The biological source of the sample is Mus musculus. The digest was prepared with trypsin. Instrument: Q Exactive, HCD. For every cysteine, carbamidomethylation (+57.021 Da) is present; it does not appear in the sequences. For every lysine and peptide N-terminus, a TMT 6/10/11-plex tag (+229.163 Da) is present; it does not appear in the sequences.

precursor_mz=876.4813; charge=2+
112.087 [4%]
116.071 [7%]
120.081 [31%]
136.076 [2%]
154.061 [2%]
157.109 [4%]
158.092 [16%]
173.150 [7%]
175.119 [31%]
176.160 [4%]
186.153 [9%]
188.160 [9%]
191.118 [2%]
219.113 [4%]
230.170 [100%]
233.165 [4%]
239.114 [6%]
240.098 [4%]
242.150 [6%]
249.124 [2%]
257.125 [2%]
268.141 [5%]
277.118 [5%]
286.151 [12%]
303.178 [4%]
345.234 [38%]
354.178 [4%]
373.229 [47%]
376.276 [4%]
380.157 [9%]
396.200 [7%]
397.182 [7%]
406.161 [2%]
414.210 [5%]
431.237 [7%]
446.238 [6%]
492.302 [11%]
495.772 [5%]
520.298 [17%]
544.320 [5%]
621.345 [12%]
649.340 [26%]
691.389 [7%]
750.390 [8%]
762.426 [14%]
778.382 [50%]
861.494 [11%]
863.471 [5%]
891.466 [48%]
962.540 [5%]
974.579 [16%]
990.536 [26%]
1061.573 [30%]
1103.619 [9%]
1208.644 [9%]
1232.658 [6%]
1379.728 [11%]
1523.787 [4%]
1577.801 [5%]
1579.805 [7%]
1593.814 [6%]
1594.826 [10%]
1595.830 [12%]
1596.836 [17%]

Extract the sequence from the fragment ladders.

Precursor neutral mass is 1750.948 Da (m/z 876.4813, charge state 2+).

The y series goes from the C-terminus, and its starting value is water plus a proton (19.018):
y1 175.119: +156.101 = R
y2 303.178: +128.059 = Q
y3 431.237: +128.059 = Q
y4 544.320: +113.083 = L/I
y5 691.389: +147.069 = F
y6 762.426: +71.037 = A
y7 861.494: +99.068 = V
y8 974.579: +113.085 = L/I
y9 1103.619: +129.040 = E
y10 1232.658: +129.039 = E
y11 1379.728: +147.070 = F
Remainder from the last y ion to MH+: 372.23 = E(+14.02) with the terminal +229.16

b ions in order from the N-terminus, measured from a proton (1.007):
b1 373.229: +372.222 = E(+14.02) with the terminal +229.16
b2 520.298: +147.069 = F
b3 649.340: +129.042 = E
b4 778.382: +129.042 = E
b5 891.466: +113.084 = L/I
b6 990.536: +99.070 = V
b7 1061.573: +71.037 = A
b8 1208.644: +147.071 = F

The matched peptide reads E(me)FEELVAFIQQR and has a calculated mass of 1750.946 Da. Telling L from I takes more than these masses.

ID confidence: fairly high, 90%
Fragment assignments: {"imm R-17": 112.087, "imm F": 120.081, "y1-18": 157.109, "y1-17": 158.092, "y1": 175.119, "internal AF-28": 191.118, "internal AF": 219.113, "intact tag": 230.170, "internal IQ": 242.150, "internal FE-28": 249.124, "internal QQ": 257.125, "internal FE": 277.118, "y2-17": 286.151, "y2": 303.178, "a1": 345.234, "b1": 373.229, "internal FEE": 406.161, "y3-17": 414.210, "y3": 431.237, "a2": 492.302, "b2": 520.298, "y4": 544.320, "a3": 621.345, "b3": 649.340, "y5": 691.389, "a4": 750.390, "y6": 762.426, "b4": 778.382, "y7": 861.494, "a5": 863.471, "b5": 891.466, "a6": 962.540, "y8": 974.579, "b6": 990.536, "b7": 1061.573, "y9": 1103.619, "b8": 1208.644, "y10": 1232.658, "y11": 1379.728}